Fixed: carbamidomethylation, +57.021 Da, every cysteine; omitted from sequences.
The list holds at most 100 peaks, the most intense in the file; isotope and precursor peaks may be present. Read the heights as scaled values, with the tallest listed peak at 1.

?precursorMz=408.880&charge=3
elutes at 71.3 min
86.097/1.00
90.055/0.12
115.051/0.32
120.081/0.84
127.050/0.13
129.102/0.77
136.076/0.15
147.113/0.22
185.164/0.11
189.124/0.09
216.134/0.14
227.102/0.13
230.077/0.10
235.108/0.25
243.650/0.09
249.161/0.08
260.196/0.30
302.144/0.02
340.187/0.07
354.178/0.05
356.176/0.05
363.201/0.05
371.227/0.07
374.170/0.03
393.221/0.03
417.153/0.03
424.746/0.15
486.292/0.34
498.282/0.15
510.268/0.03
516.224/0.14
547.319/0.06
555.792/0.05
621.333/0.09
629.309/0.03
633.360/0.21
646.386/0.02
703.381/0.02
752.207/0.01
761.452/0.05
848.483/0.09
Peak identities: y1 +K = 147.113; y2 +L = 260.196; y4 +PE = 486.292; y4(2+) = 243.650; y5 +F = 633.360; y6 +K = 761.452; y7 +S = 848.483; y7(2+) = 424.746; y8(2+) +F = 498.282; y9(2+) +D = 555.792; b2 +GG = 115.051; b3 +D = 230.077; y1-H2O = 129.102; y3-H2O = 371.227; SK internal = 216.134; PE internal = 227.102; FS internal = 235.108; PEL internal = 340.187; FSK internal = 363.201; FPE internal = 374.170; FSKF internal = 510.268; imm(L/I) = 86.097; imm(F) = 120.081
Ranked matches:
1) GGDFSKFPELK (prob. 99%)
PTMs: none
Theoretical neutral mass: 1223.6186 Da
Cleavages seen: 8 of 10
Source protein: Probable glutathione S-transferase 5 (gst-5, Q09596)
Taxon: Caenorhabditis elegans
Measured neutral mass: 1223.618 Da
Order taken from the database: P8-E9

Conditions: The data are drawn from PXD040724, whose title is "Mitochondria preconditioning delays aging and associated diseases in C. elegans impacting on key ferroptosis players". The biological material was derived from Caenorhabditis elegans. Sample conditions: material: whole worms; extract: tryptic digest of worm lysate. Cleaved with trypsin. Measurements were performed with Q Exactive as the instrument.